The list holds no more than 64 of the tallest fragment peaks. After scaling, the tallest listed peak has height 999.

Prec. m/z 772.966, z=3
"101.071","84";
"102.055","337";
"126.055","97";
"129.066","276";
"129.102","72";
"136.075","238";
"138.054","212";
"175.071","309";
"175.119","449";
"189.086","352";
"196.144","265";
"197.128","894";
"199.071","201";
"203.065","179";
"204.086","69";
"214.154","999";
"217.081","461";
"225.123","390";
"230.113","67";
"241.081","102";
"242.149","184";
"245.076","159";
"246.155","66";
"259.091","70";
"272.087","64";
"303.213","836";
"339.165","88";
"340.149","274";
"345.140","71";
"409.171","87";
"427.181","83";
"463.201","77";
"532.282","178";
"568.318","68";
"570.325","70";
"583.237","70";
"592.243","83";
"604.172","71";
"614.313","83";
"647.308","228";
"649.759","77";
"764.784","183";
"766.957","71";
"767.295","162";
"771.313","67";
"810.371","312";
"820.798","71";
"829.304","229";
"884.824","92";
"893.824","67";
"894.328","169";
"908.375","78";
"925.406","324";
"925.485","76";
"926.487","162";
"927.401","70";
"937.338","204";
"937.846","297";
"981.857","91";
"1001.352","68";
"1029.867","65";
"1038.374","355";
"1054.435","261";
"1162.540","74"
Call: QIDSSEEDDDEEDYDNDKR, confident
Monoisotopic mass: 2315.8786 Da; Intensity explained: 74%; Backbone bonds with an ion: 14 of 18; Protein: Chromodomain-helicase-DNA-binding protein 1 (CHD1, O14646); Residues: 212-230; Taxon: Homo sapiens; Observed mass: 2315.876 Da; Stretches of unproven order: Q1-I2, D3-S4, N16-D17
Annotation:
mz,ion
175.119,y1
303.213,y2
532.282,y4
647.308,y5
810.371,y6
925.406,y7
463.201,y7^2
1054.435,y8
592.243,y9^2
649.759,y10^2
764.784,y12^2
829.304,y13^2
893.824,y14^2
937.338,y15^2
1038.374,y17^2
242.149,b2
908.375,y7-17
583.237,y9-18^2
820.798,y13-17^2
884.824,y14-18^2
1029.867,y17-17^2
225.123,b2-17
339.165,b3-18
340.149,b3-17
427.181,b4-17
771.313,b7-18
101.071,a1
214.154,a2
766.957,p-18^3
767.295,p-17^3
175.071,internal-SS
189.086,internal-SE-28
199.071,internal-SE-18
203.065,internal-DS
217.081,internal-SE
241.081,internal-EE-18
245.076,internal-ED
259.091,internal-EE
102.055,imm E
136.075,imm Y
937.846,y15^2 isotope

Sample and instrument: Sample origin: Homo sapiens. Sample details: method: strong cation exchange fractionation; extract: strong cation exchange peptide fraction; fraction: SCX fraction 2. The peptides result from digestion with trypsin. Precursor fragmentation: HCD.